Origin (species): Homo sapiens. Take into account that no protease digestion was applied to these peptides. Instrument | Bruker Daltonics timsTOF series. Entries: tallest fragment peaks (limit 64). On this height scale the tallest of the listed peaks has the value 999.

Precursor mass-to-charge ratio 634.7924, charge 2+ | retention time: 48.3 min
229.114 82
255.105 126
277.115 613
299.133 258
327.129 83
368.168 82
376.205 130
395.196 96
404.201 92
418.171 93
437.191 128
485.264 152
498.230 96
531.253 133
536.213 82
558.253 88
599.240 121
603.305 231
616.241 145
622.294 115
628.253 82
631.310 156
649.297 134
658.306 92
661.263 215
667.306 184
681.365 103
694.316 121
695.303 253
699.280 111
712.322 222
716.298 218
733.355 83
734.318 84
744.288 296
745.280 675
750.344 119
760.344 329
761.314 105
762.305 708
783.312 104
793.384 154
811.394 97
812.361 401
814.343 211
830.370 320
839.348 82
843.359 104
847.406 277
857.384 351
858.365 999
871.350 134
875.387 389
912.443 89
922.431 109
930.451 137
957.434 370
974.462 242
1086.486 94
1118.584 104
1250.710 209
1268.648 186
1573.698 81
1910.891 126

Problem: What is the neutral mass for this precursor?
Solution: The calculation (m/z − 1.00728) × 2 returns 1267.570 Da.

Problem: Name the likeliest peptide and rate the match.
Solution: YYYGNTLVEF
Conf.: 99%

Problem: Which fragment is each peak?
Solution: int(VE) = 229.114; y2-H2O = 277.115; a2 = 299.133; b2 = 327.129; b5 = 661.263; a6 = 734.318; b6-H2O = 744.288; b6-NH3 = 745.280; b6 = 762.305; b7-H2O = 857.384; b7-NH3 = 858.365; b7 = 875.387; b8-NH3 = 957.434; b8 = 974.462; b9-NH3 = 1086.486

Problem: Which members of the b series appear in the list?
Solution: b2, b5, b6, b7 and b8.